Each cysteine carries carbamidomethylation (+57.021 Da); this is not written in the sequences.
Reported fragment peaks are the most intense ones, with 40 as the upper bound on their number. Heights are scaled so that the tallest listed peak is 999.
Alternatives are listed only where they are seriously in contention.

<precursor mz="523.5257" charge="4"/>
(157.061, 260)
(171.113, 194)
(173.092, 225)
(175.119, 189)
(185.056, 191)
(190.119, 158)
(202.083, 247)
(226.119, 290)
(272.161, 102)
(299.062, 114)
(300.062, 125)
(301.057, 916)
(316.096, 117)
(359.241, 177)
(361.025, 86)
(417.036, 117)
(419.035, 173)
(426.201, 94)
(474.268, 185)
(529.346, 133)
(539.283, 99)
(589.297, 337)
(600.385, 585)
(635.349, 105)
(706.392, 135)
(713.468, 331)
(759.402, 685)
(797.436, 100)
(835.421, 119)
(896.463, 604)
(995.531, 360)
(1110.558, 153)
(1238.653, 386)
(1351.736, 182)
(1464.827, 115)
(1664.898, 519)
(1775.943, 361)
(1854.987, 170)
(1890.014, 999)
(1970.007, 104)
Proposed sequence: SNPQAELIKDVHGIDDALR (99%)
Modified residues: none
Molecular formula: C89H147N27O31
Precursor mass error: -0.9 ppm
Explained intensity: 61%
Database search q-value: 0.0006
Protein match: Glutamate 5-kinase (proB, A0ABD0BWG9)
Residues the ladder does not order: S1-N2, P3-Q4, G13-I14, A17-L18
Fragment assignments: 1890.014 -> y17 | 759.402 -> y7 | 896.463 -> y8 | 1664.898 -> y15 | 1238.653 -> y11 | 1775.943 -> y16-NH3 | 995.531 -> y9 | 589.297 -> y5 | 226.119 -> internal PQ | 202.083 -> b2 | 171.113 -> internal GI | 185.056 -> b2-NH3 | 175.119 -> y1 | 474.268 -> y4 | 1351.736 -> y12 | 359.241 -> y3 | 1110.558 -> y10 | 1464.827 -> y13 | 797.436 -> y14^2 | 539.283 -> internal PQAEL | 426.201 -> internal PQAE

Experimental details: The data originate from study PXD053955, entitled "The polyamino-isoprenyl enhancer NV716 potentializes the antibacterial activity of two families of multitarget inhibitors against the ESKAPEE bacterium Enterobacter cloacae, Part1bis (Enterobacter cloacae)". Source species: Enterobacter cloacae. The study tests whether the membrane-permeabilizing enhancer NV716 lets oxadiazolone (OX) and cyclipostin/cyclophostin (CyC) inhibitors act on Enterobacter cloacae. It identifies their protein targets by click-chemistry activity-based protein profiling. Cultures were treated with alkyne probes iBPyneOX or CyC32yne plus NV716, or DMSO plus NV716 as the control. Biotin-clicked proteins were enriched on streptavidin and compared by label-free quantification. Sample conditions: strain: ATCC 23355; material: cell lysate; extract: streptavidin enrichment of click-labelled proteins. Protein cleavage by trypsin. Measurements were performed with Q Exactive Plus as the instrument. Note that fragments of known charge are reported as if singly charged.